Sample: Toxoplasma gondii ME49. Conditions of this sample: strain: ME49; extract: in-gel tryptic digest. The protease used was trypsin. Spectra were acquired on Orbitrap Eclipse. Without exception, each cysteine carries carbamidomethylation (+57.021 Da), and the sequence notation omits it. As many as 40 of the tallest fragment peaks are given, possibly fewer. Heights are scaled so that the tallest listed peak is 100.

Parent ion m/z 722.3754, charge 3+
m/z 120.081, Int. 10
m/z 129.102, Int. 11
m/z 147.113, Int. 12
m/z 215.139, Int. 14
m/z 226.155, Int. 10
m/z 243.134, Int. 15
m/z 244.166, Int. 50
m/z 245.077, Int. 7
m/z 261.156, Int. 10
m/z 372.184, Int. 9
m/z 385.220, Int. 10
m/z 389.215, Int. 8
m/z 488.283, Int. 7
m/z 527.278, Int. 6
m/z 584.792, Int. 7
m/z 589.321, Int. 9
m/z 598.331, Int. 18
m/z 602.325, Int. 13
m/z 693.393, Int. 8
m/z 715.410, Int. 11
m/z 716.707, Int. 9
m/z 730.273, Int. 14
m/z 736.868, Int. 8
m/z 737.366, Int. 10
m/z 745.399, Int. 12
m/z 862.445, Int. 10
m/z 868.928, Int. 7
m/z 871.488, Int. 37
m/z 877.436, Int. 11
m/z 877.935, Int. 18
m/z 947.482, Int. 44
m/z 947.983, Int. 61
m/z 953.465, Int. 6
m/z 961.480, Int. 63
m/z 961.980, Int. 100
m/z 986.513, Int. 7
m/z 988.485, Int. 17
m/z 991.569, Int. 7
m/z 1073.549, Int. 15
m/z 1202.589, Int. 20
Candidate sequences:
1. RIDNVFQDGEAARPPSPAPK	0.90
Molecular formula: C94H149N29O30
Calculated mass: 2164.1025 Da
Precursor error: +0.9 ppm
Intensity explained: 55%
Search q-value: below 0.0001
Taxon: Toxoplasma gondii
Order taken from the database: R1-D3, N4-V5, Q7-D8, G9-E10, A11-R13, P14-S16, P17-A18
Fragment matches:
m/z 120.081, Int. 10 = imm. F
m/z 129.102, Int. 11 = y1-H2O
m/z 147.113, Int. 12 = y1
m/z 215.139, Int. 14 = ?
m/z 226.155, Int. 10 = y2-H2O
m/z 243.134, Int. 15 = ?
m/z 244.166, Int. 50 = y2
m/z 245.077, Int. 7 = ?
m/z 261.156, Int. 10 = ?
m/z 372.184, Int. 9 = ?
m/z 385.220, Int. 10 = b3
m/z 389.215, Int. 8 = ?
m/z 488.283, Int. 7 = ?
m/z 527.278, Int. 6 = ?
m/z 584.792, Int. 7 = ?
m/z 589.321, Int. 9 = y12^2+
m/z 598.331, Int. 18 = b5
m/z 602.325, Int. 13 = ?
m/z 693.393, Int. 8 = y7
m/z 715.410, Int. 11 = ?
m/z 716.707, Int. 9 = precursor-NH3^3+
m/z 730.273, Int. 14 = ?
m/z 736.868, Int. 8 = b13^2+
m/z 737.366, Int. 10 = b13^2+ M+1
m/z 745.399, Int. 12 = b6
m/z 862.445, Int. 10 = ?
m/z 868.928, Int. 7 = b16-NH3^2+
m/z 871.488, Int. 37 = ?
m/z 877.436, Int. 11 = b16^2+
m/z 877.935, Int. 18 = b16^2+ M+1
m/z 947.482, Int. 44 = ?
m/z 947.983, Int. 61 = ?
m/z 953.465, Int. 6 = ?
m/z 961.480, Int. 63 = b18^2+
m/z 961.980, Int. 100 = b18^2+ M+1
m/z 986.513, Int. 7 = ?
m/z 988.485, Int. 17 = b8
m/z 991.569, Int. 7 = y10
m/z 1073.549, Int. 15 = ?
m/z 1202.589, Int. 20 = ?